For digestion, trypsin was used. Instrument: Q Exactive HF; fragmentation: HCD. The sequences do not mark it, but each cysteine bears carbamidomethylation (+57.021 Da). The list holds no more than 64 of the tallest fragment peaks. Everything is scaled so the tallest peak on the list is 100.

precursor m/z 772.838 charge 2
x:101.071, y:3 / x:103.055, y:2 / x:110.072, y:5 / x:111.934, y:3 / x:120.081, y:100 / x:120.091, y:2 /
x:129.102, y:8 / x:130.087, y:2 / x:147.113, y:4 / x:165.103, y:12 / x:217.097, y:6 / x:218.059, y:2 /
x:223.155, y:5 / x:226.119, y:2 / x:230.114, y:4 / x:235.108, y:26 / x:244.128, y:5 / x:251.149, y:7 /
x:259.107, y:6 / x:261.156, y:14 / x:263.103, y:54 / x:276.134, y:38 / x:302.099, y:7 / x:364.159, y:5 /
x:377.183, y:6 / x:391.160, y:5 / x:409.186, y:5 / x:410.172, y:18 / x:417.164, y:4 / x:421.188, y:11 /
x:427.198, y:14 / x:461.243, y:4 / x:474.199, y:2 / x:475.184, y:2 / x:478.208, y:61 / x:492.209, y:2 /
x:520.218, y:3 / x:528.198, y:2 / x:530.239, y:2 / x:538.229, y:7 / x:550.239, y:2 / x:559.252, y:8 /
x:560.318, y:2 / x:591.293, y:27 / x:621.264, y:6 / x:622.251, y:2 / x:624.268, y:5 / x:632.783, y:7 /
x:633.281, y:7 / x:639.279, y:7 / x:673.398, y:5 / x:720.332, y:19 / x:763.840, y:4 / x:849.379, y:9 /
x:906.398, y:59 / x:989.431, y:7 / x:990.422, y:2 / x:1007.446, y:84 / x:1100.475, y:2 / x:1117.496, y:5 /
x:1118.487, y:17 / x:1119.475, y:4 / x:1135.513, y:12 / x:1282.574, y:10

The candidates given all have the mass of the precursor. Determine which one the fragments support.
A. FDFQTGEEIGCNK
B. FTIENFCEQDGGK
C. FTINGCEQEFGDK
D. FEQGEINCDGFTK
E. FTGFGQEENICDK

Option A. Matched b and y ion counts: 15 for A, 3 for B, 1 for C, 2 for D and 1 for E.

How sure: high
Marked peaks: y1 +K 147.113, y2 +N 261.156, y3 +C 421.188, y4 +G 478.208, y5 +I 591.293, y6 +E 720.332, y7 +E 849.379, y8 +G 906.398, y9 +T 1007.446, y10 +Q 1135.513, y11 +F 1282.574, b2 +FD 263.103, b3 +F 410.172, b4 +Q 538.229, b5 +T 639.279, y1-H2O 129.102, y1-NH3 130.087, y2-NH3 244.128, y9-H2O 989.431, y9-NH3 990.422, y10-H2O 1117.496, y10-NH3 1118.487, y10-H2O^2 559.252, y11-H2O^2 632.783, y11-NH3^2 633.281, b4-H2O 520.218, b5-H2O 621.264, b5-NH3 622.251, a2 235.108, precursor-H2O^2 763.840, internal GC 218.059, internal QT 230.114, internal FQ 276.134, internal FQT 377.183, internal DFQ 391.160, internal TGEE 417.164, internal DFQT 492.209, imm. Q 101.071, imm. F 120.081